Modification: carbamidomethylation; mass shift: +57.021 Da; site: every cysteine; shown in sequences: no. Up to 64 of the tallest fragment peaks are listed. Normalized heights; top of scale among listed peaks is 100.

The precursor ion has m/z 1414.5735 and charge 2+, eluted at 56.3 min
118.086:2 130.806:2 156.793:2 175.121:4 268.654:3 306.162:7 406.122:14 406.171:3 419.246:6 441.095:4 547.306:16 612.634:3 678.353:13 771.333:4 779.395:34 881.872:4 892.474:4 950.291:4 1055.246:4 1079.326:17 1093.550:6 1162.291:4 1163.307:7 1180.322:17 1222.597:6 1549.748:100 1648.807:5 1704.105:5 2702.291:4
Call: (ac)-CCNDEGLECVPTEESNITMQIMR
Assignment confidence: 90%
PTMs: acetylation on the N-terminus
Error: -9.4 ppm
Share of listed intensity explained: 66%
Bond coverage: 11 of 22
Protein's organism: Homo sapiens
Precursor neutral mass: 2827.132 Da
Peak labels:
118.086 2 ?
130.806 2 ?
156.793 2 ?
175.121 4 y1
268.654 3 ?
306.162 7 y2
406.122 14 ?
406.171 3 ?
419.246 6 y3
441.095 4 ?
547.306 16 y4
612.634 3 ?
678.353 13 y5
771.333 4 ?
779.395 34 y6
881.872 4 ?
892.474 4 y7
950.291 4 ?
1055.246 4 ?
1079.326 17 ?
1093.550 6 y9
1162.291 4 ?
1163.307 7 ?
1180.322 17 ?
1222.597 6 y10
1549.748 100 y13
1648.807 5 y14
1704.105 5 ?
2702.291 4 ?

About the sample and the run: The biological source of the sample is Homo sapiens. Fragmentation type: HCD.